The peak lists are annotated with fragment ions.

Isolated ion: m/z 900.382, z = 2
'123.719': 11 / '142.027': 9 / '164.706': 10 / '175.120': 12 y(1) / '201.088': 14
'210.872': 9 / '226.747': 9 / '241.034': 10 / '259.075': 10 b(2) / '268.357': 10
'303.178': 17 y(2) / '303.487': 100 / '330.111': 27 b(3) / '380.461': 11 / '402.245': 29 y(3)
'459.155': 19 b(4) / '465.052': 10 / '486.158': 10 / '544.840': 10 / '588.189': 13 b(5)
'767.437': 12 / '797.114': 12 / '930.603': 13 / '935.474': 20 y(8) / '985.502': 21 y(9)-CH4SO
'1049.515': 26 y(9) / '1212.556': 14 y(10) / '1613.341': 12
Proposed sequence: [Gln->pyro-Glu]-QM[Oxidation]AEEYNM[Oxidation]DTGIVQR
Match probability: 99%
Modifications: cyclisation to pyroglutamate on the N-terminus, oxidation on M2 and oxidation on M8 | Molecular formula: C73H114N20O29S2 | Theoretical neutral mass: 1798.7502 Da | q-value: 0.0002 | Observed mass: 1798.749 Da | Order taken from the database: Q1-M2, M8-I12

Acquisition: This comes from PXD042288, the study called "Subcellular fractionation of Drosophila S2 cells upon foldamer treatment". Organism(s): Drosophila melanogaster. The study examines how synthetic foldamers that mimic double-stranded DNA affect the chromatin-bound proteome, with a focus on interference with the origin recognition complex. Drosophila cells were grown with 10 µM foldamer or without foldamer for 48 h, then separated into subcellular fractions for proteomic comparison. Conditions of this sample: material: cultured cells; medium: Schneider's Drosophila medium; time: 48 h. For digestion, trypsin was used. Spectra were acquired by HCD fragmentation; the instrument was Q Exactive HF.